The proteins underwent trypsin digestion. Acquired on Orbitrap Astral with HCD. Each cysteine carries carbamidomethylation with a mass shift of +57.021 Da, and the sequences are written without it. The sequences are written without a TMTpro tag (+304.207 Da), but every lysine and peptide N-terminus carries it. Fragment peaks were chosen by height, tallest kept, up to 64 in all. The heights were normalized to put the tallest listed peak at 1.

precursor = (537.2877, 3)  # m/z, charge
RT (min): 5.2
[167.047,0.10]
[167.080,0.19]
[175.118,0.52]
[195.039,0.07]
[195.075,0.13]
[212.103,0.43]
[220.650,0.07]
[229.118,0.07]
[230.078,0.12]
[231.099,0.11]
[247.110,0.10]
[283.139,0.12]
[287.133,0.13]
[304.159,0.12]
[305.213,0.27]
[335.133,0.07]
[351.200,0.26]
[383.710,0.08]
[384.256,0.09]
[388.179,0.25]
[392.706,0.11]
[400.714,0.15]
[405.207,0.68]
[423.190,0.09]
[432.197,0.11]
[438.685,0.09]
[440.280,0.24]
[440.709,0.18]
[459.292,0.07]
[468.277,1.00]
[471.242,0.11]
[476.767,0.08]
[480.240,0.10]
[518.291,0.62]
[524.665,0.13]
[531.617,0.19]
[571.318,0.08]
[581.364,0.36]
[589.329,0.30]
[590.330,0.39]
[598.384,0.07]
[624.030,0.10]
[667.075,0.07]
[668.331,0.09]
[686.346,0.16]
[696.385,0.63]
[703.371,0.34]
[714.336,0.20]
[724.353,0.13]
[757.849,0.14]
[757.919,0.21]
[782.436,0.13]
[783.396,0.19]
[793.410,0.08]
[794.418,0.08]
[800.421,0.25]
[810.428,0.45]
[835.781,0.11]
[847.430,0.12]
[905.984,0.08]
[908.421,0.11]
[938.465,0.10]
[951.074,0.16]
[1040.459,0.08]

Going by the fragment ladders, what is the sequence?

Neutral mass 1608.841 Da (precursor m/z 537.2877, 3+).

Starting from water plus a proton (19.018), the y series reads from the C-terminus:
y1 175.118: +156.100 = R
y2 304.159: +129.041 = E
y3 405.207: +101.048 = T
y4 518.291: +113.084 = L/I
y5 589.329: +71.038 = A
y6 703.371: +114.042 = N
y7 800.421: +97.050 = P
From the last y ion to the whole peptide (MH+): 809.43 = a gap, not read here

Start at 1.007 (a proton) and follow the b series from the N-terminus:
b1 468.277: +467.270 = Y with the terminal +304.21
b2 581.364: +113.087 = L/I
b3 696.385: +115.021 = D
b4 810.428: +114.043 = N

Record: peptide YLDNPNALTER, matched; mass 1608.843 Da, calculated. The ladders do not distinguish L from I.

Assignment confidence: secure, 99%
Fragment annotation: 175.118 is y1 +R, 304.159 is y2 +E, 405.207 is y3 +T, 518.291 is y4 +L, 589.329 is y5 +A, 703.371 is y6 +N, 800.421 is y7 +P, 400.714 is y7(2+), 468.277 is b1 +Y, 581.364 is b2 +L, 696.385 is b3 +D, 810.428 is b4 +N, 287.133 is y2-NH3, 388.179 is y3-NH3, 571.318 is y5-H2O, 686.346 is y6-NH3, 783.396 is y7-NH3, 440.280 is a1, 782.436 is a4, 212.103 is int NP, 229.118 is int LD, 230.078 is int DN, 283.139 is int PNA, 305.213 is tag ion